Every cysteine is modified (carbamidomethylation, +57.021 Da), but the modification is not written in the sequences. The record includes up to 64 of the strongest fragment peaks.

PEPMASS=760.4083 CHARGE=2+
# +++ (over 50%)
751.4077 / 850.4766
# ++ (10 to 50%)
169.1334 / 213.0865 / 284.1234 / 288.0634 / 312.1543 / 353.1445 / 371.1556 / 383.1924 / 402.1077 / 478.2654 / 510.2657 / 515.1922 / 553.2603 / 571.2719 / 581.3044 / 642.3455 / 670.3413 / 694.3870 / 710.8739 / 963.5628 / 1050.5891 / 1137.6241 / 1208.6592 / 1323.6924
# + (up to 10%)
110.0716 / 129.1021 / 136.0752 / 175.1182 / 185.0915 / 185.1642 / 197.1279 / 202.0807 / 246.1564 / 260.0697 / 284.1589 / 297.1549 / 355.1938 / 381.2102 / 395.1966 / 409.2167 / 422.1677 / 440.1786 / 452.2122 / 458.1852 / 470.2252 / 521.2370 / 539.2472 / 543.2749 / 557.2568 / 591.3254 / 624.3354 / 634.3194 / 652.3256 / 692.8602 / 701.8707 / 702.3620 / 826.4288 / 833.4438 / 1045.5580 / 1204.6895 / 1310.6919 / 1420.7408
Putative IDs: {"VPDASSLVGIATYAR": "secure, 99%"}
Calculated mass: 1518.8042 Da
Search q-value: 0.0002
Observed mass: 1518.802 Da
Order taken from the database: none
Peak labels: 136.08 [imm Y], 169.13 [a(2)], 175.12 [y(1)], 185.09 [int. PD-CO], 197.13 [b(2)], 213.09 [int. PD], 246.16 [y(2)], 284.12 [int. PDA], 284.16 [a(3)], 312.15 [b(3)], 371.16 [int. PDAS], 383.19 [b(4)], 409.22 [y(3)], 452.21 [b(5)-H2O], 458.19 [int. PDASS], 470.23 [b(5)], 510.27 [y(4)], 539.25 [b(6)-H2O], 557.26 [b(6)], 571.27 [int. PDASSL], 581.30 [y(5)], 642.35 [a(7)], 652.33 [b(7)-H2O], 670.34 [b(7)], 694.39 [y(6)], 701.87 [y(14)-H2O^2], 702.36 [y(14)-NH3^2], 710.87 [y(14)^2], 751.41 [y(7)], 826.43 [b(9)], 833.44 [y(8)-NH3], 850.48 [y(8)], 963.56 [y(9)], 1050.59 [y(10)], 1137.62 [y(11)], 1208.66 [y(12)], 1323.69 [y(13)], 1420.74 [y(14)]

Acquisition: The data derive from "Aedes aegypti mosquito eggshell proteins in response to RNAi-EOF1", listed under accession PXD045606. Derived from Aedes aegypti aegypti. Peptides were produced with trypsin as the protease. The instrument used was Q Exactive Plus.